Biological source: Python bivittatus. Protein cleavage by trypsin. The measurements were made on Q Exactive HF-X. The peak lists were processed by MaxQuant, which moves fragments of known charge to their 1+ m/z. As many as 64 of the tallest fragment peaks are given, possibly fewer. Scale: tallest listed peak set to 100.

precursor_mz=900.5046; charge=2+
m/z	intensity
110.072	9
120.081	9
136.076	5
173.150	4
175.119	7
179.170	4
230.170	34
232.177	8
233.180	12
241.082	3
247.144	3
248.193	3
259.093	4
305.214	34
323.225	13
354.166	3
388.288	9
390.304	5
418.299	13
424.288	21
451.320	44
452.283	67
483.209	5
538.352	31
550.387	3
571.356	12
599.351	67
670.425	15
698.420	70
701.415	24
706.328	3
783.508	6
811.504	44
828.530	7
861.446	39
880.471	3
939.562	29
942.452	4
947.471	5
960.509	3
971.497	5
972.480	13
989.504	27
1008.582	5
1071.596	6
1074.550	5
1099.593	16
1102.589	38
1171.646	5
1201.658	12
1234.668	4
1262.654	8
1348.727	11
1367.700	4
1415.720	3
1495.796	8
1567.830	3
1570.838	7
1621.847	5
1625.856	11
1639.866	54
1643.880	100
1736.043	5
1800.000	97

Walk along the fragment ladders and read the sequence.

Precursor m/z 900.5046 at 2+ works out to 1798.995 Da neutral mass.

y series, read from the C-terminus, beginning at water plus a proton (19.018):
y1 451.320: +432.302 = K(+304.21)
y2 538.352: +87.032 = S
y3 701.415: +163.063 = Y
y4 861.446: +160.031 = C(+57.02)
y5 989.504: +128.058 = Q
y6 1102.589: +113.085 = L/I
y7 1201.658: +99.069 = V
y8 1348.727: +147.069 = F
Difference between MH+ and the last y ion: 451.27 = F with the terminal +304.21

b series, reading in from the N-terminus, initial value a proton (1.007):
b1 452.283: +451.276 = F with the terminal +304.21
b2 599.351: +147.068 = F
b3 698.420: +99.069 = V
b4 811.504: +113.084 = L/I
b5 939.562: +128.058 = Q
b6 1099.593: +160.031 = C(+57.02)
b7 1262.654: +163.061 = Y
MH+ minus water minus the last b ion: 519.34 = a gap consistent with K(+304.21) + S

The match is the peptide [TMTpro]-FFVLQC[Carbamidomethyl]YSK[TMTpro]. Its calculated mass is 1798.994 Da. The ladders do not distinguish L from I.

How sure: 99%
Peak annotations:
imm. F	120.081
imm. Y	136.076
int. FV	247.144
cleaved tag	305.214
a1	424.288
y1	451.320
b1	452.283
y2	538.352
a2	571.356
b2	599.351
a3	670.425
b3	698.420
y3	701.415
a4	783.508
b4	811.504
y4	861.446
b5	939.562
y5-18	971.497
y5-17	972.480
y5	989.504
a6	1071.596
b6	1099.593
y6	1102.589
y7	1201.658
a7	1234.668
b7	1262.654
y8	1348.727
parent	1800.000